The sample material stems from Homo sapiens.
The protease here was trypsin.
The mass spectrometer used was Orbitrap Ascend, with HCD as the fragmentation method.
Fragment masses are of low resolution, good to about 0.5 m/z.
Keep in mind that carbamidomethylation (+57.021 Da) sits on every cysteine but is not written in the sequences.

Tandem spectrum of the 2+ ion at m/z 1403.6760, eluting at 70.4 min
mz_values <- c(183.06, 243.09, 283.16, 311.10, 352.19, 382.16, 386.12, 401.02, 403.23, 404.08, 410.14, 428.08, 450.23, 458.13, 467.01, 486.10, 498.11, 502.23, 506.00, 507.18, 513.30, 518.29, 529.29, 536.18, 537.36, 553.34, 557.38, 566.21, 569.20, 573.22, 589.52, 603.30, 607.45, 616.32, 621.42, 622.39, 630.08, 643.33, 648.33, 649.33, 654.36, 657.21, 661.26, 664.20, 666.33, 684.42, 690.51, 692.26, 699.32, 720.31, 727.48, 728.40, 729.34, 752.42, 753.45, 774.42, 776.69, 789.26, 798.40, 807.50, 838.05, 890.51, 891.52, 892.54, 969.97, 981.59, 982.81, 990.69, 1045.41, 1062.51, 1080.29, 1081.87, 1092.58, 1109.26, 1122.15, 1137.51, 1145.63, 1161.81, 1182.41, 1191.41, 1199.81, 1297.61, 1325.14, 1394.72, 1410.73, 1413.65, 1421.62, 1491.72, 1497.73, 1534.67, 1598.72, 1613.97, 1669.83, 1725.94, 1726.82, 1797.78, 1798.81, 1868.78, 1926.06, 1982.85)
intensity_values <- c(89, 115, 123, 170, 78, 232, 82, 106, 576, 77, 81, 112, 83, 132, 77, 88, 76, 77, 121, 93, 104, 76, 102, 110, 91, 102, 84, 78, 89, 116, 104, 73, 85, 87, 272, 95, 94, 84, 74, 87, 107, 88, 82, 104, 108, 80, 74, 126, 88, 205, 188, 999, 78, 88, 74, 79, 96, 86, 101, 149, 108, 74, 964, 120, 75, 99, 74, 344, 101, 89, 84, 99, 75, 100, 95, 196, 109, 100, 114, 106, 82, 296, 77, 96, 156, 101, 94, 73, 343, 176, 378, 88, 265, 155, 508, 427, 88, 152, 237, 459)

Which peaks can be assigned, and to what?
403.23 = y3 +FAR[+10.0083] | 518.29 = y4 +D | 728.40 = y6 +PL | 891.52 = y7 +Y | 990.69 = y8 +V | 1297.61 = y10 +CF | 1410.73 = y11 +L | 1497.73 = y12 +S | 1598.72 = y13 +T | 1669.83 = y14 +A | 1726.82 = y15 +G | 1797.78 = y16 +A | 1868.78 = y17 +A | 1926.06 = y18 +G | 1982.85 = y19 +G | 311.10 = b2 +YF | 382.16 = b3 +A | 553.34 = b5 +GN | 666.33 = b6 +L | 386.12 = y3-NH3 | 890.51 = y16-H2O^2 | 536.18 = b5-NH3 | 648.33 = b6-H2O | 649.33 = b6-NH3 | 720.31 = b7-NH3 | 807.50 = b8-NH3 | 1062.51 = b12-H2O | 1491.72 = b17-H2O | 283.16 = a2 | 1137.51 = b13 or y9 | 1394.72 = precursor-H2O^2 | 404.08 = y3 isotope | 729.34 = y6 isotope | 892.54 = y7 isotope

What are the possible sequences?
* YFAGNLASGGAAGATSLCFVYPLDFAR[+10.0083] | 99%

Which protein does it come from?
ADP/ATP translocase 1 (SLC25A4, P12235), residues 112 to 138; it is shared, with other genes numbering 2.

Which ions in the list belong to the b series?
b2, b3, b5 and b6.